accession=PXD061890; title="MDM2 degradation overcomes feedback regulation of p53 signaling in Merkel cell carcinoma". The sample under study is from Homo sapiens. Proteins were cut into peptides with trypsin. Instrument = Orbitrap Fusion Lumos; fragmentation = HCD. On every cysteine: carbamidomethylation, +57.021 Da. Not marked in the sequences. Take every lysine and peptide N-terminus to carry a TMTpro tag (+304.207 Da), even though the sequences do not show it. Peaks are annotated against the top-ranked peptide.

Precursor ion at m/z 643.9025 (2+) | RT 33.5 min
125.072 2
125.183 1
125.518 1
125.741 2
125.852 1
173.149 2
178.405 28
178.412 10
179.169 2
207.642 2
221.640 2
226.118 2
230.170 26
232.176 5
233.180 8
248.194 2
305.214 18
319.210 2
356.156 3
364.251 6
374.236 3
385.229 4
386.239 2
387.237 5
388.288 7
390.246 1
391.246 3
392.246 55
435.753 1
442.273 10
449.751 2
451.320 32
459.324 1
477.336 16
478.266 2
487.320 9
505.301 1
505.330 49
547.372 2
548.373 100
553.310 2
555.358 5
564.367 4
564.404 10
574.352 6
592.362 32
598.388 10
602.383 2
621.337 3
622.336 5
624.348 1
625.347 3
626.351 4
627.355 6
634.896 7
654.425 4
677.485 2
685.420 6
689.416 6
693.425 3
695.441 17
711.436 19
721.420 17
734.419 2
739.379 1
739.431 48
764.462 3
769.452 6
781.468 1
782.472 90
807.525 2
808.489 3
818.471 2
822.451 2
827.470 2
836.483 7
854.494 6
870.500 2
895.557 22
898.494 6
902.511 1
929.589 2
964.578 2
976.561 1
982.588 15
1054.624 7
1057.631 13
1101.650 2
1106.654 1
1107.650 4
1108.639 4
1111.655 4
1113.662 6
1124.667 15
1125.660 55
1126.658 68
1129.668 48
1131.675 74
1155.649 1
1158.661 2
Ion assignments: no assignments
Possible identities: no peptide assigned